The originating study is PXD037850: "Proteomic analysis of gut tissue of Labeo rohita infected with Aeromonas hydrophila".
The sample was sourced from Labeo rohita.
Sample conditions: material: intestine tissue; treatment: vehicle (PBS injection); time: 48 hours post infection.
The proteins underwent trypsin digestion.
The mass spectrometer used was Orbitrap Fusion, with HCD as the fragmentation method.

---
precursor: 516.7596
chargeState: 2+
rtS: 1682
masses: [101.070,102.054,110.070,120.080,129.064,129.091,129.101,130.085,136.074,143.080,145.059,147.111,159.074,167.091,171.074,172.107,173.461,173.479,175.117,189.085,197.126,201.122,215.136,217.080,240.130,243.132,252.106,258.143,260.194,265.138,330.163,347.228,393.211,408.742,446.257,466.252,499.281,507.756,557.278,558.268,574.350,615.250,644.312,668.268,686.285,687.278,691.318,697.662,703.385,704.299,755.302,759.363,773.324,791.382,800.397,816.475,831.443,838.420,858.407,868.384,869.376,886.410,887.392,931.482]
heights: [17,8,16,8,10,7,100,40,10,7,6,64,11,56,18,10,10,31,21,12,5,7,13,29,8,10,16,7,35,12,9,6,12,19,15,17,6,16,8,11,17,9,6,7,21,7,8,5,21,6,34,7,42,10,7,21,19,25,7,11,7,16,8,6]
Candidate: H[Carbamidomethyl]GFESASIK - possible; alternatively [Carbamidomethyl]-HGFESASIK - unlikely
Protein: Myosin-11-like isoform X1 (ROHU_015601, A0A498NNZ3); Taxon: Labeo rohita; Observed mass: 1031.505 Da
Ions assigned for the first candidate: 102.05 (E immonium), 110.07 (H immonium), 120.08 (F immonium), 129.10 (y1-H2O+), 130.09 (y1-NH3+), 147.11 (y1+), 159.07 (SA internal), 167.09 (a1+), 189.09 (ES-CO internal), 201.12 (y4-NH3++), 217.08 (ES internal), 252.11 (b2+), 260.19 (y2+), 347.23 (y3+), 507.76 (parent-H2O++), 615.25 (b5+), 668.27 (b6-H2O+), 686.29 (b6+), 755.30 (b7-H2O+), 773.32 (b7+), 838.42 (y8+), 858.41 (a8+), 868.38 (b8-H2O+), 886.41 (b8+)